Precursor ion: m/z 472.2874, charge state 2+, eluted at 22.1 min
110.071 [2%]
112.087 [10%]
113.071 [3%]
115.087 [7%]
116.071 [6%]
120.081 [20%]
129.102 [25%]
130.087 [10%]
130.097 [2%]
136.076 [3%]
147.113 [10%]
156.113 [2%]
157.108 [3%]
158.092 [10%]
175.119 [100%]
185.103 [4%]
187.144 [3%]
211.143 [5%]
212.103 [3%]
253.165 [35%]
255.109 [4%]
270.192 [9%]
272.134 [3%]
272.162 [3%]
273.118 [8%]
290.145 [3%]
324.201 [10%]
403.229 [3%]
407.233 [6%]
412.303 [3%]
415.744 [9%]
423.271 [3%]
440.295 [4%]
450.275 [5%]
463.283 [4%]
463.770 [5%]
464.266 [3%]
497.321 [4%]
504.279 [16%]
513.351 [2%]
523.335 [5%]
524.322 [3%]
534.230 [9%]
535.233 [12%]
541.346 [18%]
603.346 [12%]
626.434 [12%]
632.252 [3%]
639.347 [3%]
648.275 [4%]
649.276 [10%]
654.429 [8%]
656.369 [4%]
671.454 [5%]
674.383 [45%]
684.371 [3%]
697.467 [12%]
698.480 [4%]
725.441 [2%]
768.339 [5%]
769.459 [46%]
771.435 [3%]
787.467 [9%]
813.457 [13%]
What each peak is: 112.087 (immonium R-NH3), 157.108 (y1-H2O), 158.092 (y1-NH3), 175.119 (y1), 253.165 (b2-NH3), 270.192 (b2), 272.134 (y2-H2O), 272.162 (int. AVT), 273.118 (y2-NH3), 290.145 (y2), 324.201 (b3-NH3), 403.229 (y3), 407.233 (y7-NH3 2+), 412.303 (a4), 415.744 (y7 2+), 423.271 (b4-NH3), 440.295 (b4), 463.283 (precursor-H2O 2+), 463.770 (precursor-NH3 2+), 504.279 (y4), 513.351 (a5), 523.335 (b5-H2O), 524.322 (b5-NH3), 541.346 (b5), 603.346 (y5), 626.434 (a6), 654.429 (b6), 656.369 (y6-H2O), 674.383 (y6), 769.459 (b7), 813.457 (y7-NH3)
Best hit: IRAVTIDR (prob. 99%)
Modified residues: none; Formula: C40H74N14O12; Calculated monoisotopic mass: 942.5611 Da; Measured neutral mass: 942.560 Da; Order not fixed by the main ion series: none

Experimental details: Sample details: run type: standard. Fragmentation was done with HCD. Origin: chemical peptide synthesis.